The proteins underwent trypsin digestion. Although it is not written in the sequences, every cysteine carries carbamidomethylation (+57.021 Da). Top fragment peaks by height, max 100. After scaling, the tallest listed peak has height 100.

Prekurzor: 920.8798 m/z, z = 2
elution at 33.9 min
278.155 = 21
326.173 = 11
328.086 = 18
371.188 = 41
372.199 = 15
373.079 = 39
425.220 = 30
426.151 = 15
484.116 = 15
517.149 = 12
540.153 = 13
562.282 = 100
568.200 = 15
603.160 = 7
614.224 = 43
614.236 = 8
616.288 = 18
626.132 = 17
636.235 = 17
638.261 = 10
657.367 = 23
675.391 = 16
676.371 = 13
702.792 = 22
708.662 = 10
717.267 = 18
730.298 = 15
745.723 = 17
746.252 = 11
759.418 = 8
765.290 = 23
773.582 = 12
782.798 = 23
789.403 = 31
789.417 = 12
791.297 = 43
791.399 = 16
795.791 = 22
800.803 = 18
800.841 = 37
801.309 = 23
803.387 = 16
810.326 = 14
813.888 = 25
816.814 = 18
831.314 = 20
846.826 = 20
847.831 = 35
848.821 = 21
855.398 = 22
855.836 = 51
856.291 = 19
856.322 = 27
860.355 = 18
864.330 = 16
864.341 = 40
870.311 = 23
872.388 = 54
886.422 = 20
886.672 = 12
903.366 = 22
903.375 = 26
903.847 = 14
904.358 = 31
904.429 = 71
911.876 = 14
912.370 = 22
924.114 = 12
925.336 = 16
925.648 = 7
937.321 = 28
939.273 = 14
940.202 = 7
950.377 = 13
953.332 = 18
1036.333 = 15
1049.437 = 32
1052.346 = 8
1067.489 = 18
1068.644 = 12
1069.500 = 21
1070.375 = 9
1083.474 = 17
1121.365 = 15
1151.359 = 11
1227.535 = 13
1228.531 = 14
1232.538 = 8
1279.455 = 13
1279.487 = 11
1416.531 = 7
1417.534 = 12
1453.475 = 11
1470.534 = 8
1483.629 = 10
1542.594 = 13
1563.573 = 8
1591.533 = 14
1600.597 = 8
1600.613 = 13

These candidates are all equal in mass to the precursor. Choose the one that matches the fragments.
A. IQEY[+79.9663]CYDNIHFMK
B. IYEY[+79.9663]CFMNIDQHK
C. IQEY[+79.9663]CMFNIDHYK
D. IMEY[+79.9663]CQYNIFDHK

A fits best. b and y ions matched in the spectrum: 17 for A, 3 for B, 10 for C and 2 for D.

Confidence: firm
Fragment annotation: 278.155 = y2, 425.220 = y3, 562.282 = y4, 789.403 = y6, 904.429 = y7, 1067.489 = y8, 1227.535 = y9, 1470.534 = y10, 864.330 = y12(2+), 371.188 = b3, 614.224 = b4, 937.321 = b6, 1052.346 = b7, 1279.455 = b9, 1416.531 = b10, 1563.573 = b11, 847.831 = b12(2+), 886.422 = y7-18, 791.297 = y11-18(2+), 855.836 = y12-17(2+), 911.876 = prec-18(2+), 912.370 = prec-17(2+), 1228.531 = y9 M+1